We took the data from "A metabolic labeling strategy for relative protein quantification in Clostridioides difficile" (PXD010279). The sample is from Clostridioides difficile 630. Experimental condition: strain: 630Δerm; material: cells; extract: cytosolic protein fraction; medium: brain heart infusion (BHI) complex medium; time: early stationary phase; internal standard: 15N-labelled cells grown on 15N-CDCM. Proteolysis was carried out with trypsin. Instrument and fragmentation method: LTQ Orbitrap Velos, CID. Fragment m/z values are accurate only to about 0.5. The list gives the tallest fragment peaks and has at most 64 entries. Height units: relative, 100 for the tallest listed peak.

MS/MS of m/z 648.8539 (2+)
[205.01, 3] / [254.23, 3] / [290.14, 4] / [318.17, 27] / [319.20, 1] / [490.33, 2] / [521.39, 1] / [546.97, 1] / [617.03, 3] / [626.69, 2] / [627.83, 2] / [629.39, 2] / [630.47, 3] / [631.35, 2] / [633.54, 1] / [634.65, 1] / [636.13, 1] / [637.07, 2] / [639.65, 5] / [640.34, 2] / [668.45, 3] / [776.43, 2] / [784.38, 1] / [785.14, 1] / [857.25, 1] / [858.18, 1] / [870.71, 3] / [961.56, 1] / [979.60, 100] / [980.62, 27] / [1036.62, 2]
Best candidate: M[Oxidation]GIPTIFFINK
Match confidence: 0.99
Precursor error: -1.2 ppm
Backbone bonds with an ion: 5 of 10
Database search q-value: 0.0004
Source protein: Tetracycline resistance protein Tn5397 (tetM, Q188V1)
Protein positions: 119-129
Taxon: Clostridioides difficile
Residues the ladder does not order: M1-G2, P4-I6, F8-I9, N10-K11
Labelled peaks:
[205.01, 3] (b2) / [254.23, 3] (unknown) / [290.14, 4] (a3) / [318.17, 27] (b3) / [319.20, 1] (unknown) / [490.33, 2] (unknown) / [521.39, 1] (y4) / [546.97, 1] (unknown) / [617.03, 3] (unknown) / [626.69, 2] (unknown) / [627.83, 2] (unknown) / [629.39, 2] (b6) / [630.47, 3] (unknown) / [631.35, 2] (unknown) / [633.54, 1] (unknown) / [634.65, 1] (unknown) / [636.13, 1] (unknown) / [637.07, 2] (unknown) / [639.65, 5] (unknown) / [640.34, 2] (unknown) / [668.45, 3] (y5) / [776.43, 2] (b7) / [784.38, 1] (unknown) / [785.14, 1] (unknown) / [857.25, 1] (unknown) / [858.18, 1] (unknown) / [870.71, 3] (unknown) / [961.56, 1] (unknown) / [979.60, 100] (y8) / [980.62, 27] (y8+i) / [1036.62, 2] (b9)